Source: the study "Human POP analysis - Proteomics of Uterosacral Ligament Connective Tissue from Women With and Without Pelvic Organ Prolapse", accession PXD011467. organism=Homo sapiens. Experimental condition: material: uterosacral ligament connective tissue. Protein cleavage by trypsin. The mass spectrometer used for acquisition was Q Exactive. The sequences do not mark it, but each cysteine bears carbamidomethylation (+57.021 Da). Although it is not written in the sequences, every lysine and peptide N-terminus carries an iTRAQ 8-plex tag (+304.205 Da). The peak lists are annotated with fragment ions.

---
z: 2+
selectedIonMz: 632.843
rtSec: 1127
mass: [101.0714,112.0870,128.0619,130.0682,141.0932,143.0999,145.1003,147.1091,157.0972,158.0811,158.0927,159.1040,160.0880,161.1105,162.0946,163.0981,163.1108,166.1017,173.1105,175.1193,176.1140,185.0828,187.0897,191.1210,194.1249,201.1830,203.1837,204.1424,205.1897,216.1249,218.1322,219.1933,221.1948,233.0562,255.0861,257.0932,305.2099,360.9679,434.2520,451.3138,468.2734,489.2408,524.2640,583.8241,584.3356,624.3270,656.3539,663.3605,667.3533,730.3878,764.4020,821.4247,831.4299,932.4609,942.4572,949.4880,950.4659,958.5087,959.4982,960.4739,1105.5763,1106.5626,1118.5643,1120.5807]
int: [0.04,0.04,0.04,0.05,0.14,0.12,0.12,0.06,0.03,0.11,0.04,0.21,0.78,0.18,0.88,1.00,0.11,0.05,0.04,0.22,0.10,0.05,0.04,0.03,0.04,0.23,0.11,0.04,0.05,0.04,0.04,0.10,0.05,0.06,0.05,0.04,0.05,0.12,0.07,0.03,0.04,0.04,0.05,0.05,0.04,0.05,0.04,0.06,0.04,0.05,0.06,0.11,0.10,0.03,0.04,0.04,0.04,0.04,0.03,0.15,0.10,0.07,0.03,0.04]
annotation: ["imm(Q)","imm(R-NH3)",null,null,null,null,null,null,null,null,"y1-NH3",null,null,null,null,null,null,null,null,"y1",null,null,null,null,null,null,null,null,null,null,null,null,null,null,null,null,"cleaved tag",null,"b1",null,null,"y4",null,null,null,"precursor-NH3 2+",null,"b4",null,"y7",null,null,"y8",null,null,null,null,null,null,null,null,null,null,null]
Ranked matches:
1. ETGAIGQER [good, 90%]
Monoisotopic mass: 1263.6726 Da | Matched intensity: 11% | Bonds covered: 5 of 8 | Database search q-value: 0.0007 | Protein: Spectrin beta chain, erythrocytic (SPTB, P11277) | Precursor neutral mass: 1263.671 Da | Order not shown by the fragments: G3-A4, G6-E8